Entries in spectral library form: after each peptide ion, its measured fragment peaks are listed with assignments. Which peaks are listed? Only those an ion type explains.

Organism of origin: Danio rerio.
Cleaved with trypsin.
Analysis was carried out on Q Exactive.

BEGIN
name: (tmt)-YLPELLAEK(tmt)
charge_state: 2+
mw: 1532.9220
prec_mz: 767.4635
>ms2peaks
227.103 | 10 [int PE]; 230.170 | 100 [tag ion]; 340.187 | 10 [int LPE]; 365.239 | 26 [a1];
376.275 | 33 [y1]; 393.234 | 93 [b1]; 478.323 | 18 [a2]; 505.319 | 7 [y2];
506.319 | 45 [b2]; 576.357 | 28 [y3]; 689.441 | 21 [y4]; 732.414 | 26 [b4];
802.523 | 8 [y5]; 958.583 | 9 [b6]; 1028.618 | 36 [y7]
END
Match confidence: secure, 99%